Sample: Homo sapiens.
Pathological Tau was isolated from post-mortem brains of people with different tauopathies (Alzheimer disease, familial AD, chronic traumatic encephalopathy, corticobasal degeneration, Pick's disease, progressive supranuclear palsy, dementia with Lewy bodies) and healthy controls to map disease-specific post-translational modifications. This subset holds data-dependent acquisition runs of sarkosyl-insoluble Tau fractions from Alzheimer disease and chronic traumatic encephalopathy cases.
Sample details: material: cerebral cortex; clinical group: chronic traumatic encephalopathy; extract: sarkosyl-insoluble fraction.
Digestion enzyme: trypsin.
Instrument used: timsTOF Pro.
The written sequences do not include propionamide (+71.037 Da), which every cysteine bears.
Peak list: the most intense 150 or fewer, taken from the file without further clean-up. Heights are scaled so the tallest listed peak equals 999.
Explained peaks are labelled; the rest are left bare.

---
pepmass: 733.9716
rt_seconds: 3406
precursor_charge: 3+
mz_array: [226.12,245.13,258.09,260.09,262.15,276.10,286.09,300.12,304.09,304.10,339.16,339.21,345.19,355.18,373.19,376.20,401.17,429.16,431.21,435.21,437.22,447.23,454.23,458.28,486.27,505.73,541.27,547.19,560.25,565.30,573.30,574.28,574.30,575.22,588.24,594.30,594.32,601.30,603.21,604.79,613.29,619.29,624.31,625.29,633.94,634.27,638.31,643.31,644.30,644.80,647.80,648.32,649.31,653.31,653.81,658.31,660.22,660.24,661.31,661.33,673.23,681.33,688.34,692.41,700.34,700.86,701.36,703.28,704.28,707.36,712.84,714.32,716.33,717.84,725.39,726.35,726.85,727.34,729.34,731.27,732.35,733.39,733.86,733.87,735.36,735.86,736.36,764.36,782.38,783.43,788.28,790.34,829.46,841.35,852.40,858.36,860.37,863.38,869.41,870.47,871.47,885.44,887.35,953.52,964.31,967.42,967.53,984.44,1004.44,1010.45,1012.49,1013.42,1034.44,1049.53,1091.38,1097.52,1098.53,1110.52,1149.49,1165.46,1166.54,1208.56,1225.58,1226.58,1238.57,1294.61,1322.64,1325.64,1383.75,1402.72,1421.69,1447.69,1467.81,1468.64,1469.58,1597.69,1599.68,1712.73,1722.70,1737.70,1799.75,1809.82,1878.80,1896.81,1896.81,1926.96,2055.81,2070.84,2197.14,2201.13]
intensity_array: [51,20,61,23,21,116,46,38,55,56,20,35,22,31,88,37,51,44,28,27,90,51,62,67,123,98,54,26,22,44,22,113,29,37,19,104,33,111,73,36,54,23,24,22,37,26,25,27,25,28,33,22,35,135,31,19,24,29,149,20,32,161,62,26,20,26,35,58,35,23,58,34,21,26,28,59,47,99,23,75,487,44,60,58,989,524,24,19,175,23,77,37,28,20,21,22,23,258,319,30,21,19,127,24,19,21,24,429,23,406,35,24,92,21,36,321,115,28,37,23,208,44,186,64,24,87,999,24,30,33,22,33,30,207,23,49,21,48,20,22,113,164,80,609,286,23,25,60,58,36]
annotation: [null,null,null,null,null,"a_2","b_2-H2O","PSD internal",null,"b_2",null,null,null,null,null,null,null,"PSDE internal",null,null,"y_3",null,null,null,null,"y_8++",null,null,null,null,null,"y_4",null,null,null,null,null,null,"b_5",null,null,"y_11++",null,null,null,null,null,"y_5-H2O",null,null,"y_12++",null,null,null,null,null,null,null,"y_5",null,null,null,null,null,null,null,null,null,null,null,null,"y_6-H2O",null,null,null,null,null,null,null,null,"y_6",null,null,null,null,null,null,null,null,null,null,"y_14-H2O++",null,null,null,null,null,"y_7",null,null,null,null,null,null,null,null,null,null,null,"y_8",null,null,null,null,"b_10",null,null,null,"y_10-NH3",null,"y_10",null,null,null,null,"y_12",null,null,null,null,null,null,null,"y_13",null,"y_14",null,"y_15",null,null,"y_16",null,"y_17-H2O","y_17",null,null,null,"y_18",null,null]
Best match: ECPSDECGAGVFMASHFDR - very high
Modifications: only the fixed ones; Chemical formula: C91H134N26O32S3; Theoretical neutral mass: 2198.8820 Da; Precursor mass error: +5.0 ppm; Matched intensity: 29%; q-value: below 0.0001; Protein's organism: Homo sapiens; Order not shown by the fragments: F17-R19